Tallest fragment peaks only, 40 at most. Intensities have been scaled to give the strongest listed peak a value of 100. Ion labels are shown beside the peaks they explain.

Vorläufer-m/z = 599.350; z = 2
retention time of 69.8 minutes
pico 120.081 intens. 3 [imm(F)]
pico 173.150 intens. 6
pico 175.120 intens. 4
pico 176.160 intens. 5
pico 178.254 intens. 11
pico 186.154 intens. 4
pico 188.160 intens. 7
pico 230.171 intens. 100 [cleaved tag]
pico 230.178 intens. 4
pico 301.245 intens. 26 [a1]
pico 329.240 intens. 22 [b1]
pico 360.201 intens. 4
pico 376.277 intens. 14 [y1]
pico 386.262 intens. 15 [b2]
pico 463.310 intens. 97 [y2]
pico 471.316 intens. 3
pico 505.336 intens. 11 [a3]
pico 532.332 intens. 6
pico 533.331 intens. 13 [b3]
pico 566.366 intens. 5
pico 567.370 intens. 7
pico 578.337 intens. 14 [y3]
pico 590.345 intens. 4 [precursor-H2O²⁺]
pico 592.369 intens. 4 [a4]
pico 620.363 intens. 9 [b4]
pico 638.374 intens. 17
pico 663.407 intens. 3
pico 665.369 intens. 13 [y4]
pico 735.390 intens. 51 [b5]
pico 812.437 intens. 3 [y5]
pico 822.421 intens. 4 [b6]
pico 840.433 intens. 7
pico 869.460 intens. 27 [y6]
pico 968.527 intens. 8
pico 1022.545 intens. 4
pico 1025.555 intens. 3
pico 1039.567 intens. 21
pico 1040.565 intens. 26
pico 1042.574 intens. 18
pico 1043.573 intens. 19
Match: [TMT6plex]-VGFSN[Deamidated]SK[TMT6plex]
ID confidence: confident
Molecular formula: C48[13C]8H90N10[15N]2O16
Theoretical neutral mass: 1196.6807 Da
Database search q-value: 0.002
Source protein: Ribonucleoside-diphosphate reductase (Dhaf_0267, B8G0R6)
Observed mass: 1196.685 Da
Residues whose order the peaks leave open: none

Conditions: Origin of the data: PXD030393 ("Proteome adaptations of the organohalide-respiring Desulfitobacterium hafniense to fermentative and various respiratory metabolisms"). Species: Desulfitobacterium hafniense DCB-2. Desulfitobacterium hafniense strain DCB-2 was grown in six conditions (pyruvate fermentation and five respiratory combinations of electron donors: pyruvate, lactate, H2; and acceptors: fumarate, the organohalide 3-chloro-4-hydroxyphenylacetate) to identify proteins linked to each energy metabolism. Triplicate cultures (18 samples) were split over two TMT10plex sets with a pooled bridge channel, each set fractionated into 12 OFF-Gel fractions. For digestion, trypsin was used. The peptide ions were fragmented by HCD; the mass spectrometer was Orbitrap Fusion Lumos.